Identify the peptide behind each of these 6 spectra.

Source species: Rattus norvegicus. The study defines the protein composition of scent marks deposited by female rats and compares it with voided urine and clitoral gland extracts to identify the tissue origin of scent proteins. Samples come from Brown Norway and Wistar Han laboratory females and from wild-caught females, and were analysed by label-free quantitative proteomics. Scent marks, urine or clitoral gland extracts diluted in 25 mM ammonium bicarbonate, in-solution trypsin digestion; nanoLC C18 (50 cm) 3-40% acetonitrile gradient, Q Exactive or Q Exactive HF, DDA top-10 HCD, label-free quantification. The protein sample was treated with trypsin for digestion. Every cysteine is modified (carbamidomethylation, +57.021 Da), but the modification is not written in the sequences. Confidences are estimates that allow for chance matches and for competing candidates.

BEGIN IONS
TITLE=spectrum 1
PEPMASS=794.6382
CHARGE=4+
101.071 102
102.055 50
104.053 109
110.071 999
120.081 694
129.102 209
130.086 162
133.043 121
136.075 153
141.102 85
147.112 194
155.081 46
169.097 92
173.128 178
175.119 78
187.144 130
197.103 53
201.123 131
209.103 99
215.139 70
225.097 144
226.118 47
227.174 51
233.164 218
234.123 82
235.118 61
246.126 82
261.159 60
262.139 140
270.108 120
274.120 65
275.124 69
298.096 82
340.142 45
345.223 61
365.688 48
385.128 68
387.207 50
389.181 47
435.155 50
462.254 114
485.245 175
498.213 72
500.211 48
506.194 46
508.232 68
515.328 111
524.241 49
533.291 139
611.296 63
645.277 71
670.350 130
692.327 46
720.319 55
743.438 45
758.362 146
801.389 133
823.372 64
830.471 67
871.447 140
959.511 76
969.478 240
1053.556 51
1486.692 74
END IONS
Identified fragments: y1 +K at 147.112 | y2 +D at 262.139 | y4 +SL at 462.254 | y5 +A at 533.291 | y6 +H at 670.350 | y7 +M at 801.389 | y9 +PA at 969.478 | y14 at 1486.692 | b2 +FL at 261.159 | b4 +SH at 485.245 | b5 +C at 645.277 | b6 +L at 758.362 | b7 +L at 871.447 | y1-H2O at 129.102 | y1-NH3 at 130.086 | b4-H2O(2+) at 234.123 | b9-H2O at 1053.556 | a2 at 233.164 | internal-PA-CO at 141.102 | internal-PG at 155.081 | internal-PA at 169.097 | internal-LS-CO at 173.128 | internal-TL-CO at 187.144 | internal-SH-CO at 197.103 | internal-LS at 201.123 | internal-HA at 209.103 | internal-TL at 215.139 | internal-SH at 225.097 | internal-LL at 227.174 | internal-HP at 235.118 | internal-CL-CO at 246.126 | internal-PGD at 270.108 | internal-CL at 274.120 | internal-HH at 275.124 | internal-HC at 298.096 | internal-AMH at 340.142 | internal-SHC at 385.128 | internal-CLL at 387.207 | internal-CHH at 435.155 | internal-LSHC at 498.213 | internal-ACHH at 506.194 | internal-PAMHA at 508.232 | M immonium at 104.053 | H immonium at 110.071 | F immonium at 120.081 | C(cam) immonium at 133.043
Candidates, best first:
1. FLSHCLLVTLACHHPGDFTPAMHASLDK, probability 90%
Theoretical neutral mass: 3174.5202 Da
Precursor error: +1.1 ppm
Intensity explained: 84%

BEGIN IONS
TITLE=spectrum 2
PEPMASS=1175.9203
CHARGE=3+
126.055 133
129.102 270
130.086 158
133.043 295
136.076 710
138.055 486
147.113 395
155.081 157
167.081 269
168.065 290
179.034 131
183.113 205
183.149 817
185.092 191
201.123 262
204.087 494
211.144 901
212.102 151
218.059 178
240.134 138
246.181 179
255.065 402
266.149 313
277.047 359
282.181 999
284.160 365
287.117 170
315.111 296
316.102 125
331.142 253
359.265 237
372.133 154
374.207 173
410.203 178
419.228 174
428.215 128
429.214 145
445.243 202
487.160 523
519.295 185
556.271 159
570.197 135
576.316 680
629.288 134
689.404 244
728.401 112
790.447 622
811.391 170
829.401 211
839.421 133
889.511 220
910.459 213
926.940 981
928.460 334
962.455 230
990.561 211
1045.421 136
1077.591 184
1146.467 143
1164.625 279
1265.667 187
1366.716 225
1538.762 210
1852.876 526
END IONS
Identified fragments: y1 +K at 147.113 | y2 +V at 246.181 | y3 +L at 359.265 | y4 +C at 519.295 | y5 +G at 576.316 | y6 +L at 689.404 | y7 +T at 790.447 | y8 +V at 889.511 | y9 +T at 990.561 | y10 +S at 1077.591 | y11 +S at 1164.625 | y12 +T at 1265.667 | y13 +T at 1366.716 | y15 +GD at 1538.762 | y18 +PGC at 1852.876 | y18(2+) at 926.940 | y19(2+) +A at 962.455 | b2 +VT at 201.123 | y1-H2O at 129.102 | y1-NH3 at 130.086 | b2-H2O at 183.113 | b3-H2O at 282.181 | b10-H2O at 928.460 | internal-PG at 155.081 | internal-PS-H2O at 167.081 | internal-PL-CO at 183.149 | internal-PS at 185.092 | internal-PL at 211.144 | internal-GC at 218.059 | internal-PSV-H2O at 266.149 | internal-PSV at 284.160 | internal-PGC at 315.111 | internal-LGC at 331.142 | internal-PGCG at 372.133 | internal-YPL at 374.207 | internal-YPLA at 445.243 | internal-PGCGD at 487.160 | C(cam) immonium at 133.043 | Y immonium at 136.076
Candidates, best first:
1. VTVSSAQTTAPSVYPLAPGCGDTTSSTVTLGCLVK, probability 99%
Theoretical neutral mass: 3524.7379 Da
Precursor error: +0.3 ppm
Intensity explained: 73%

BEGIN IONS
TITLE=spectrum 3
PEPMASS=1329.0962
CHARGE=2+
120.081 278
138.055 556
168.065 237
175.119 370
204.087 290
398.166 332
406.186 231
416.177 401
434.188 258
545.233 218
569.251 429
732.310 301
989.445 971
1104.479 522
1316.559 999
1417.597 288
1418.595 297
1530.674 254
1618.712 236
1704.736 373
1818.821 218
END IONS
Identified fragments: y1 +R at 175.119 | y3 +CA at 406.186 | y4 +Y at 569.251 | y5 +Y at 732.310 | y8 +SAV at 989.445 | y9 +D at 1104.479 | y11 +PD at 1316.559 | y12 +T at 1417.597 | y13 +L at 1530.674 | y15 +SS at 1704.736 | b5 at 434.188 | b5-H2O at 416.177 | F immonium at 120.081 | y12 iso1 at 1418.595
Candidates, best first:
1. SSSTAFMQLSSLTPDDSAVYYCAR, probability 90%
Theoretical neutral mass: 2656.1785 Da
Precursor error: -0.3 ppm
Intensity explained: 74%
Species: Rattus norvegicus

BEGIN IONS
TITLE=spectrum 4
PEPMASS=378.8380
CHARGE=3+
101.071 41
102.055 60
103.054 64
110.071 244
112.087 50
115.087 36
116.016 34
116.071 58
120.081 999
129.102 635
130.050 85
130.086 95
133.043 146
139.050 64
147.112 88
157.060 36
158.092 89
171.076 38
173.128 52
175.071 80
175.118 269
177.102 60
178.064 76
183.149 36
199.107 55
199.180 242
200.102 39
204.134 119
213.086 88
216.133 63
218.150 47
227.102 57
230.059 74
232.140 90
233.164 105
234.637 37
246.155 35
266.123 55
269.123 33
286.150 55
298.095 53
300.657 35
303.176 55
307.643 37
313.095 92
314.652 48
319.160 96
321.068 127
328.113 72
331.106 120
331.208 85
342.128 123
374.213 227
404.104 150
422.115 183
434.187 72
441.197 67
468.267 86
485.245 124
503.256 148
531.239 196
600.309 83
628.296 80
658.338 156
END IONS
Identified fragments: y1 +R at 175.118 | y2 +Q at 303.176 | y3 +A at 374.213 | y4 +E at 503.256 | y5 +P at 600.309 | y5(2+) at 300.657 | b2 +CC at 321.068 | b3 +T at 422.115 | y1-NH3 at 158.092 | y2-NH3 at 286.150 | y4-H2O at 485.245 | b3-H2O at 404.104 | a1 at 133.043 | Q immonium at 101.071 | E immonium at 102.055 | R-NH3 immonium at 112.087
Candidates, best first:
1. CCTLPEAQR, probability 99%
Theoretical neutral mass: 1133.4958 Da
Precursor error: -3.2 ppm
Intensity explained: 26%
Species: Rattus norvegicus

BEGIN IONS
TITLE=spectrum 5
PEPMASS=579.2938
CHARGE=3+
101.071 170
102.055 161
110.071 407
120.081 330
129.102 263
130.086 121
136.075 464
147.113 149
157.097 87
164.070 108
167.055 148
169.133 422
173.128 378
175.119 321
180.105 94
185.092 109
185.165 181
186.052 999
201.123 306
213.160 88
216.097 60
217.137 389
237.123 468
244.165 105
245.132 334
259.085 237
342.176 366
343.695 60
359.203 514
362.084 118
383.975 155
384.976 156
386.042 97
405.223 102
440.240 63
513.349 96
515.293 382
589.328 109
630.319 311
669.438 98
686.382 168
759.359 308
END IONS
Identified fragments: y1 +R at 175.119 | y3 +PS at 359.203 | y3(2+) at 180.105 | y5 +GV at 515.293 | y6 +D at 630.319 | y7 +E at 759.359 | b2 +LM at 245.132 | y3-NH3 at 342.176 | a2 at 217.137 | E immonium at 102.055 | Y immonium at 136.075
Candidates, best first:
1. LMIYGATNLEDGVPSR, probability 90%
Theoretical neutral mass: 1734.8611 Da
Precursor error: -0.9 ppm
Intensity explained: 36%

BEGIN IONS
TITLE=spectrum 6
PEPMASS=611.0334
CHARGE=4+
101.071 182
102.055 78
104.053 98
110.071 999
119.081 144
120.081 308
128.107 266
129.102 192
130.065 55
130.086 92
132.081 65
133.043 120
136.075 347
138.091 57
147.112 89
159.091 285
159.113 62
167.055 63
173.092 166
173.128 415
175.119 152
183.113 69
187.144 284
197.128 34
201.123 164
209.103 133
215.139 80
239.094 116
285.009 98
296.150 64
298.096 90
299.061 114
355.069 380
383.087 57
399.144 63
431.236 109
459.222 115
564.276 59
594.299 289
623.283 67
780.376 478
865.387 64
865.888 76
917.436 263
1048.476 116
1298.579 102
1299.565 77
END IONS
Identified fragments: y1 +R at 175.119 | y3 +QQ at 431.236 | y4 +Y at 594.299 | y5 +W at 780.376 | y6 +H at 917.436 | y6(2+) at 459.222 | y7 +M at 1048.476 | y9 +SY at 1298.579 | y14(2+) at 865.387 | b2 +VT at 201.123 | b2-H2O at 183.113 | a2 at 173.128 | internal-TL-CO at 187.144 | internal-TL-H2O at 197.128 | internal-HA at 209.103 | internal-TL at 215.139 | internal-CH at 298.096 | internal-TCH at 399.144 | Q immonium at 101.071 | M immonium at 104.053 | H immonium at 110.071 | C(cam) immonium at 133.043 | Y immonium at 136.075 | W immonium at 159.091 | y14(2+) iso1 at 865.888
Candidates, best first:
1. VTLTCHASSSVSYMHWYQQR, probability 90%
Theoretical neutral mass: 2440.1052 Da
Precursor error: -0.3 ppm
Intensity explained: 66%
Species: Rattus norvegicus